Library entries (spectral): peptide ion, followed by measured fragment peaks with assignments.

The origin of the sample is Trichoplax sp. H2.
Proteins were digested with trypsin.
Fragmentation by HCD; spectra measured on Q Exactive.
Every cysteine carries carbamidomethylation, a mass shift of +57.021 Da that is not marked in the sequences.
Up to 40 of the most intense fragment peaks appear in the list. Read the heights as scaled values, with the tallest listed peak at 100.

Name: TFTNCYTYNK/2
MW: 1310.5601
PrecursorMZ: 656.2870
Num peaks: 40
96.754 3
96.759 10
101.071 8
102.056 3
110.072 3
120.081 19 imm(F)
129.066 3
129.102 27 y1-18
130.086 4 y1-17
136.076 16 imm(Y)
147.113 9 y1
171.076 4
175.119 17
176.107 5
199.072 4
216.098 17 internal-TN
221.128 100 a2
226.082 9
226.118 3
244.093 19
244.129 9 y2-17
244.166 3
249.123 21 b2
249.159 9
261.155 16 y2
261.972 10
310.278 3
343.161 3
424.220 9 y3
434.214 3
525.261 4 y4
526.274 3
579.253 3
848.356 9 y6
856.363 9
936.450 9
962.404 4 y7
1063.442 20 y8
1064.463 4
1177.269 3
Assignment confidence: 99%

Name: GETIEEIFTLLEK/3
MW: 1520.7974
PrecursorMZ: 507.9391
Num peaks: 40
110.071 12
120.080 100 imm(F)
124.039 4
129.102 15 y1-18
130.086 13 y1-17
141.065 21
147.112 20 y1
159.075 22 a2
169.133 4
187.070 19 b2
187.143 60 internal-TI-28
197.127 6 internal-TI-18
210.181 4
215.138 29 internal-TI
241.079 6 internal-EE-18
243.132 13 internal-IE
249.122 5 internal-FT
258.142 16 y2-18
259.089 3 internal-EE
270.107 7 b3-18
276.153 14 y2
279.279 3
288.115 7 b3
344.195 8 internal-IFT-18
362.203 3 internal-IFT
372.174 5 internal-IEE
389.237 15 y3
423.253 4 y7-18^2+
457.267 4
458.747 3
502.319 18 y4
512.228 4 b5-18
603.365 29 y5
631.288 3
641.270 4 b6-18
750.438 29 y6
751.429 6
1049.706 4
1121.596 4 y9
1428.621 3
Assignment confidence: 99%

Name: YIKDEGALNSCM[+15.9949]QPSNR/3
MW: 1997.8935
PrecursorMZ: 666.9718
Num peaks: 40
147.112 5
149.044 7
175.119 14 y1
195.088 6
202.082 7 internal-NS
220.075 7
225.043 5
226.118 5 internal-QP
237.126 6 y4^2+
249.160 35 a2
285.008 5
289.160 4 y2
299.061 5
341.018 41
350.146 5
355.068 19
359.027 53
363.167 5
373.133 5 internal-DEGA
376.193 7 y3
429.089 20
473.246 100 y4
501.229 19
567.258 5
584.277 8 y5-17
601.305 23 y5
603.365 5
614.313 18
657.825 5
684.339 7 y6-64
685.354 7
748.339 15 y6
777.378 9 b7
890.461 6 b8
908.362 6 y7
943.460 5
1004.509 7 b9
1045.435 5
1067.535 4
1085.476 8
Assignment confidence: 99%

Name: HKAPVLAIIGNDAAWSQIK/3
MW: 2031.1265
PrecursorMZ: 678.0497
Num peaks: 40
147.112 37 y1
157.132 28
159.090 51 imm(W)
173.127 24
175.118 81
177.101 40
183.112 24
183.148 43
197.127 30 internal-PV
199.179 41
200.138 25 internal-KA
201.122 36
203.117 35
213.086 31
215.138 26
228.132 40
261.971 24
309.706 26
345.225 100
359.221 92 b7^2+
401.766 91
415.763 67 b8^2+
435.270 26
452.223 24
475.285 59 y4
615.277 37
661.365 38 y5
663.379 56
717.436 67 b7
732.401 31 y6
778.348 24
803.438 46 y7
830.522 52 b8
872.437 27
879.400 48
890.509 38
1019.548 34
1032.507 31 y9
1089.530 90 y10
1202.618 45 y11
Assignment confidence: 99%